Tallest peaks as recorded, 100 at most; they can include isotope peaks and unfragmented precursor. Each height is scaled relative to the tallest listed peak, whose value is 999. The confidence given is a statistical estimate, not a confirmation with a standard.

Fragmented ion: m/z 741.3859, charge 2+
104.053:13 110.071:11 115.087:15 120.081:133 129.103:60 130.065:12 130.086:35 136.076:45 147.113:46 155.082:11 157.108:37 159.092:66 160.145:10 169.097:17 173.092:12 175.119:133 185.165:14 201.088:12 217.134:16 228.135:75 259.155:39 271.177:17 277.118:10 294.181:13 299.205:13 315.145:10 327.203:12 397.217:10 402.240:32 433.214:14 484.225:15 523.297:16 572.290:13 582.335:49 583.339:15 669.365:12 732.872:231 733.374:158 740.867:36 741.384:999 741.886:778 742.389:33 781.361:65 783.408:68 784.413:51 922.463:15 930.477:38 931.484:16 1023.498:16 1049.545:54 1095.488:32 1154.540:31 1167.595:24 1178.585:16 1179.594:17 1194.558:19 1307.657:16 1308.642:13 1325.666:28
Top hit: RFEAYNWQVIR
P(correct): 0.99
PTMs: none; Chemical formula: C69H100N20O17; Theoretical neutral mass: 1480.7575 Da; Precursor mass error: -0.2 ppm; Share of listed intensity explained: 80%; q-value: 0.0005; Neutral mass: 1480.757 Da; Stretches of unproven order: A4-N6
Annotated peaks:
* 120.081 = imm. F
* 136.076 = imm. Y
* 157.108 = y1-H2O
* 159.092 = imm. W
* 173.092 = internal-EA-CO
* 175.119 = y1
* 201.088 = internal-EA
* 228.135 = internal-QV
* 271.177 = y2-NH3
* 277.118 = internal-FE
* 315.145 = internal-WQ
* 433.214 = b3
* 484.225 = b7^2+
* 732.872 = prec-NH3^2+
* 733.374 = prec-NH3^2+ isotope
* 741.384 = prec^2+
* 741.886 = prec^2+ isotope
* 742.389 = prec^2+ 2nd isotope
* 781.361 = b6
* 1049.545 = y8
* 1095.488 = b8
* 1178.585 = y9
* 1179.594 = y9 isotope
* 1194.558 = b9
* 1307.657 = b10
* 1308.642 = y10-NH3
* 1325.666 = y10

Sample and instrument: Peptides were produced with trypsin as the protease. Run on Q Exactive.